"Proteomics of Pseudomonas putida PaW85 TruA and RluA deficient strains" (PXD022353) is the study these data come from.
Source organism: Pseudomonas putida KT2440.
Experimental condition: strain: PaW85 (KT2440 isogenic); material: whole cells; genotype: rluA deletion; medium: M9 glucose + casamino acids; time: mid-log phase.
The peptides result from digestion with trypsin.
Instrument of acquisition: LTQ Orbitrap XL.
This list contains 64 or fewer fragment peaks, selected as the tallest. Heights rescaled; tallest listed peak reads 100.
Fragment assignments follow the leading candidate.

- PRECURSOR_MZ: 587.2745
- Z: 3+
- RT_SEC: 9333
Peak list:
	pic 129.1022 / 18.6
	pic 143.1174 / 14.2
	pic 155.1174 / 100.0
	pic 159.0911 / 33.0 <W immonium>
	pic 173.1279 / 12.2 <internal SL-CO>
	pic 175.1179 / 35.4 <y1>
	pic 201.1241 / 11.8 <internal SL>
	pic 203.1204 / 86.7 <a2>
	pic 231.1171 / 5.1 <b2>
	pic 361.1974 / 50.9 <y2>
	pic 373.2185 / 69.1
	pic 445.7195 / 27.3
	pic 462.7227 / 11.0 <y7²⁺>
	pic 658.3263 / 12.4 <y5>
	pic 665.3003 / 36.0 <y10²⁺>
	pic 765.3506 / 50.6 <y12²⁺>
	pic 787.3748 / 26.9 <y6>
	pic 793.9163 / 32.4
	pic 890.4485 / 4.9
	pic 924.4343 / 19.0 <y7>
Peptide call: VMSLFEEHEAPEWR [confident]
Molecular formula: C79H114N20O24S
Precursor mass error: -1.1 ppm
Intensity explained: 59%
Protein match: Uncharacterized protein (PP_5488, A0A140FW42)
Residues: 10-23
Taxon: Pseudomonas putida